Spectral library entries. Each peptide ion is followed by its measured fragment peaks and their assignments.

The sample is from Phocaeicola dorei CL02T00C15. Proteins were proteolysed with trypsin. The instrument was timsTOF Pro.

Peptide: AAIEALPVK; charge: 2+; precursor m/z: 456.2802
229.157 7 y2-17; 237.131 5; 246.181 5 y2; 312.168 4; 314.171 10 internal-AIE;
328.207 6; 333.179 4; 343.233 61 y3; 359.203 4; 376.737 7 y7-17^2+;
385.222 4; 385.745 9; 389.567 5; 392.696 5; 409.236 4;
420.294 4; 420.767 4 y8^2+; 433.726 4; 442.278 5; 447.251 5;
463.256 5; 471.205 4; 472.286 5; 485.322 4; 515.290 5;
520.333 4; 523.247 5; 524.307 5; 527.354 41 y5; 536.330 5;
539.233 6; 551.299 4; 552.241 6; 569.335 4 b6; 570.329 5;
573.321 5; 580.317 4; 586.329 7; 586.335 5; 601.330 7;
614.366 8; 628.372 4; 629.379 5; 630.323 7; 632.344 5;
638.385 14 y6-18; 643.346 8; 655.399 13; 656.397 100 y6; 667.357 5;
668.336 6; 683.394 19; 684.368 6; 685.381 9; 700.382 5;
702.401 5; 733.467 6; 743.380 8; 743.441 8; 744.423 5;
769.477 38 y7; 776.358 4; 840.506 7 y8; 841.534 4
Probability correct: 0.99

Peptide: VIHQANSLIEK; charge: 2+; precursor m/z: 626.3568
276.156 9 y2; 276.160 14; 276.170 8; 317.219 7; 324.132 5;
330.174 5; 350.218 13 b3; 361.703 5; 375.182 5; 376.701 5;
382.712 5; 389.240 9 y3; 414.237 5; 421.296 5; 432.245 5 b8^2+;
447.266 6; 449.290 13; 468.233 6; 470.728 28; 472.223 8;
478.277 11 b4; 494.214 5; 502.759 8; 511.766 6 y9-17^2+; 520.283 100 y9^2+;
521.310 10; 526.738 5; 527.270 38; 531.265 5; 547.273 6;
554.325 5; 576.270 5; 576.827 15 y10^2+; 577.322 17; 577.350 7;
582.814 5; 586.305 7; 599.311 5; 600.800 6; 608.837 5;
617.851 6 parent-17^2+; 628.295 8; 703.393 13 y6; 706.221 5; 732.354 6;
733.356 10 b7-17; 738.319 5; 764.401 10; 772.412 6; 774.433 19 y7;
803.385 13; 804.383 14; 836.466 6; 846.478 11; 863.473 9 b8;
863.503 7; 893.455 7; 902.455 8; 902.499 12 y8; 935.457 8;
940.445 9; 1039.561 7 y9; 1040.546 5; 1054.533 6
Probability correct: 0.99

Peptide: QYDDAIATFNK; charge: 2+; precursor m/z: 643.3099
231.055 6; 247.104 14; 261.155 9 y2; 264.135 11 a2; 275.100 4 b2-17;
278.148 4; 335.644 4; 351.168 4; 369.178 6; 390.129 24 b3-17;
391.206 9; 408.223 29 y3; 417.190 6; 420.217 4; 459.150 10;
463.234 7; 473.298 5; 486.233 8; 487.147 7; 492.249 8 y4-17;
504.166 4 b4-18; 505.156 55 b4-17; 509.271 42 y4; 510.280 8; 530.193 5;
537.754 5; 544.243 7; 563.293 6 y5-17; 570.257 4; 575.205 8 b5-18;
576.194 45 b5-17; 578.207 5; 580.306 100 y5; 583.314 4; 584.272 4;
591.320 5; 593.216 7 b5; 601.298 4; 616.786 4; 625.267 4;
625.776 6; 634.300 99 parent-18^2+; 635.260 5; 645.339 6; 660.298 5;
661.285 7; 688.289 10 b6-18; 688.299 12; 689.291 17; 693.394 40 y6;
739.388 5; 759.338 14 b7-18; 760.304 6 b7-17; 764.431 25 y7; 765.455 7;
803.754 4; 841.398 5; 843.356 5; 879.447 4 y8; 880.432 5;
944.152 4; 986.287 5; 994.485 37 y9; 1123.463 4
Probability correct: 0.99

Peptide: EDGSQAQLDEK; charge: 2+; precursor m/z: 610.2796
227.068 24 b2-18; 297.115 16; 343.122 20; 353.111 25; 388.144 22 internal-DGSQ;
391.186 43 y3; 432.233 30; 436.221 18; 445.711 17; 481.163 28;
499.177 16 b5-18; 499.238 18; 500.179 22; 504.258 42 y4; 507.177 15;
510.225 17; 515.744 16; 518.264 33; 526.268 18; 529.754 20;
532.267 17; 533.261 18; 538.231 16; 538.265 17; 539.274 23;
546.254 18; 546.283 26; 547.270 24; 553.195 29; 553.272 18;
553.768 39; 557.272 18; 563.770 16; 570.214 38 b6-18; 582.279 15;
582.768 18; 583.255 23; 584.235 17; 584.281 17; 588.238 16 b6;
592.275 23; 592.773 26; 592.804 16; 600.951 17; 601.305 16;
602.267 23; 602.784 35; 612.312 29; 615.291 28 y5-17; 632.324 54 y5;
681.349 25; 699.272 31 b7-17; 703.363 100 y6; 738.376 21; 739.327 16;
794.343 16; 794.349 21; 814.379 35 y7-17; 831.417 24 y7; 832.431 16;
895.431 27; 896.459 16; 906.447 27; 1065.498 23
Probability correct: 0.99